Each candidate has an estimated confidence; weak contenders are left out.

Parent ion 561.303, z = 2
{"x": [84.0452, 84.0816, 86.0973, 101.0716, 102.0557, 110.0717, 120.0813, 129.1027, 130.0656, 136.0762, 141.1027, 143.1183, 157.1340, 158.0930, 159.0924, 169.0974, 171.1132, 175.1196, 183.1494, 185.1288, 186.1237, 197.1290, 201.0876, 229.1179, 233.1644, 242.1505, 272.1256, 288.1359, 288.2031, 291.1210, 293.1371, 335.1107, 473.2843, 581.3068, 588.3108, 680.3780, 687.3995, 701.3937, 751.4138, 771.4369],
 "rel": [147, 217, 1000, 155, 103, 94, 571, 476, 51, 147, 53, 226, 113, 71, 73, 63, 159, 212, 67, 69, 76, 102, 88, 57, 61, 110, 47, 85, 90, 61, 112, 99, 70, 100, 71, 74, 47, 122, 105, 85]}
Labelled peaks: immonium E-H2O = 84.0452, immonium L/I = 86.0973, immonium E = 102.0557, immonium F = 120.0813, a2 = 143.1183, int. LA-CO = 157.1340, y1-NH3 = 158.0930, b2 = 171.1132, y1 = 175.1196, int. LA = 185.1288, int. AE = 201.0876, b3 = 242.1505, int. AEA = 272.1256, y5 = 581.3068, y6 = 680.3780, y7 = 751.4138
Best hit: GLAEAVASFTR
Certainty: very high, 99%
Elemental formula: C49H80N14O16
Monoisotopic mass: 1120.5877 Da
Matched intensity: 56%
Bonds covered: 6 of 10
Protein match: Uncharacterized protein (NITMOv2_4829, A0A0K2GKP8)
Protein positions: 66-76
Measured neutral mass: 1120.591 Da
Residues the ladder does not order: G1-L2, A7-T10

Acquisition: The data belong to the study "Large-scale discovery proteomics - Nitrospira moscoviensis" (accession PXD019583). Organism: Nitrospira moscoviensis. Recorded for this sample: strain: M-1; genome: NZ_CP011801.1; material: cells; medium: NOB mineral salts medium with nitrite; setting: membrane bioreactor, steady state; extract: membrane protein fraction (DDM solubilised). Proteolytic enzyme: trypsin. Spectra were acquired on Q Exactive.